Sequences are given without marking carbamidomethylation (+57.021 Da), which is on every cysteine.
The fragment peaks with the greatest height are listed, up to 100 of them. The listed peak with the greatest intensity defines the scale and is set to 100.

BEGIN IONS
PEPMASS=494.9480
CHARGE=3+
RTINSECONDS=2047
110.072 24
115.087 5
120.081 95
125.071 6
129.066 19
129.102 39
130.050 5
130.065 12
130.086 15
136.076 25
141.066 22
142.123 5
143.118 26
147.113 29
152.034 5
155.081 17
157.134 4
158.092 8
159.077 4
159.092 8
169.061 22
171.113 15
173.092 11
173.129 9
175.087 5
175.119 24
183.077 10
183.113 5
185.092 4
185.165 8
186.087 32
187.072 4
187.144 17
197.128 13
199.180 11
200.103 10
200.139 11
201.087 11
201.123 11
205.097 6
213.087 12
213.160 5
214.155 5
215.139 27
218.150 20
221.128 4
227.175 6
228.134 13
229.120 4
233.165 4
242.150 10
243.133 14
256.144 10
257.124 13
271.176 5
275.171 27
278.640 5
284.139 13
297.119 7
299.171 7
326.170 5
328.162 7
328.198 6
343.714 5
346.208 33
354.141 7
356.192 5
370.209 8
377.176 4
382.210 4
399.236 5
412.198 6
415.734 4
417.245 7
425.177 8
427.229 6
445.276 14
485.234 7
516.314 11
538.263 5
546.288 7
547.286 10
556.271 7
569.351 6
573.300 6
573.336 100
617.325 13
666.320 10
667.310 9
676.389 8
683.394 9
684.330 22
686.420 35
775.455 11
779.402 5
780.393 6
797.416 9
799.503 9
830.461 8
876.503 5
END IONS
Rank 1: LEGQGAQILGAVAGAK - almost certain, 99%
Formula: C64H111N19O21 | Calculated monoisotopic mass: 1481.8202 Da | Precursor mass error: +1.3 ppm | Matched intensity: 43% | Bond coverage: 12 of 15 | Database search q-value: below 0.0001 | From protein: Fructose-bisphosphate aldolase (fbaA, B6EMW3) | Precursor neutral mass: 1481.822 Da
Fragment assignments:
147.113,y1
218.150,y2
275.171,y3
346.208,y4
445.276,y5
516.314,y6
573.336,y7
686.420,y8
343.714,y8++
799.503,y9
243.133,b2
485.234,b5
556.271,b6
684.330,b7
797.416,b8
129.102,y1-H2O
130.086,y1-NH3
200.139,y2-H2O
201.123,y2-NH3
328.198,y4-H2O
538.263,b6-H2O
666.320,b7-H2O
667.310,b7-NH3
779.402,b8-H2O
780.393,b8-NH3
215.139,a2
200.103,int AGA
228.134,int GAV
242.150,int LGA
257.124,int QGA
299.171,int GAVA
370.209,int GAQI

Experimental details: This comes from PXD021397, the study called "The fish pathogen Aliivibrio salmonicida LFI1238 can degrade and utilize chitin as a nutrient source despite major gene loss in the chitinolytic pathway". organism=Aliivibrio salmonicida LFI1238. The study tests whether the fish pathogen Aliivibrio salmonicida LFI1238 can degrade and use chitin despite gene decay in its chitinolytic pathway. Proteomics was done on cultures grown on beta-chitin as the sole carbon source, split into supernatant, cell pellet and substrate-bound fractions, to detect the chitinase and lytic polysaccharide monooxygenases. The sample: strain: LFI1238; medium: minimal medium with 1% beta-chitin as sole carbon source; time: mid-exponential phase. The peptides come from proteins digested with trypsin. Fragmentation by HCD; spectra measured on Q Exactive.